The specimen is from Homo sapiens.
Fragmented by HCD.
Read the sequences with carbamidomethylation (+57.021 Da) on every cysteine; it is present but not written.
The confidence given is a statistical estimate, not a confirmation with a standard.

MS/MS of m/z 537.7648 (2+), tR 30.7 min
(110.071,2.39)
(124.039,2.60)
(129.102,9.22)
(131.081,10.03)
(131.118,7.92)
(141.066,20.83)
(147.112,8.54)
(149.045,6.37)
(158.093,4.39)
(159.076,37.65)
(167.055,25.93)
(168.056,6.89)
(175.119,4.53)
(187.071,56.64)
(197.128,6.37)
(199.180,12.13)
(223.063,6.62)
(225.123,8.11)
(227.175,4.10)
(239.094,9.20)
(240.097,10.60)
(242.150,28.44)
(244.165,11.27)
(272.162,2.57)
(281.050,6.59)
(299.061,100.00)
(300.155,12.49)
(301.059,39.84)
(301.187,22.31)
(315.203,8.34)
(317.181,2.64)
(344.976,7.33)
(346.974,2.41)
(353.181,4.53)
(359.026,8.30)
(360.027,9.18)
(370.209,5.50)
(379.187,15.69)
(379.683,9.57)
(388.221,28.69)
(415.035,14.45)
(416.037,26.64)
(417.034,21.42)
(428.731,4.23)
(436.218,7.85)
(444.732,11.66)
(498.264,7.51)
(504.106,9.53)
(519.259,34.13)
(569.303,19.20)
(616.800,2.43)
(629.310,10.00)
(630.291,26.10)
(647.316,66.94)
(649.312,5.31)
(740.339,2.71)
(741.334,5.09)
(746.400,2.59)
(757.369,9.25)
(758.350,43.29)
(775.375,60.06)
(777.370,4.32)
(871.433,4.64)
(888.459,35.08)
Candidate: GELQQMSGPK (prob. 99%)
Modifications: none; Error: -2.3 ppm; Source protein: Ephexin-1 (NGEF, Q8N5V2); Position in protein: 494-503; Protein's organism: Homo sapiens; Order not fixed by the main ion series: G1-E2
Peaks accounted for:
y(1)-H2O	129.10
y(1)	147.11
a(2)	159.08
b(2)	187.07
int. LQ	242.15
y(2)	244.17
a(3)	272.16
b(3)	300.16
y(3)	301.19
y(4)-H2O	370.21
y(7)-H2O++	379.19
y(4)	388.22
y(8)-NH3++	436.22
y(8)++	444.73
y(5)	519.26
y(6)-H2O	629.31
y(6)-NH3	630.29
y(6)	647.32
y(7)-H2O	757.37
y(7)-NH3	758.35
y(7)	775.38
y(8)-NH3	871.43
y(8)	888.46